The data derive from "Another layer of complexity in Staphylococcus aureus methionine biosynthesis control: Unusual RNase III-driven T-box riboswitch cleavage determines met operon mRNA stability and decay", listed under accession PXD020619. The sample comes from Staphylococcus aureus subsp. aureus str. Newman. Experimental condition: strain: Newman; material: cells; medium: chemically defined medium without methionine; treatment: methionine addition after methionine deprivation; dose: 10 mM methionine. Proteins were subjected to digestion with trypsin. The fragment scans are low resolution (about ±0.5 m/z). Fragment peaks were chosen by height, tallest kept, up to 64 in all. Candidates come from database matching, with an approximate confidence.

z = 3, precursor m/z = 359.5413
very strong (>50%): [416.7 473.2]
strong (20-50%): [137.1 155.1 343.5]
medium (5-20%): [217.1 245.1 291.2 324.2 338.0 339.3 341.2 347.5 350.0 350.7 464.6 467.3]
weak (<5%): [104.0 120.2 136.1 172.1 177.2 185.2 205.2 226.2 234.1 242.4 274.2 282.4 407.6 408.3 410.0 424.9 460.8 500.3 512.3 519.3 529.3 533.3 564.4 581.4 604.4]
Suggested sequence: MLDK(+8)NQLAK(+8)
Assignment confidence: 99%
Modified residues: a heavy SILAC label on K4 and a heavy SILAC label on K9
Chemical formula: C33[13C]12H81N9[15N]4O14S
Precursor error: -0.9 ppm
Intensity explained: 64%
Protein: Probable uridylyltransferase SAV2171 (SAV2171, Q99S95)
Position in protein: 1-9
Observed mass: 1075.602 Da
Order not fixed by the main ion series: D3-K4
Labelled peaks: 155.1: y1; 226.2: y2; 339.3: y3; 467.3: y4; 581.4: y5; 291.2: y5²⁺; 416.7: y7²⁺; 473.2: y8²⁺; 245.1: b2; 137.1: y1-H2O; 564.4: y5-NH3; 217.1: a2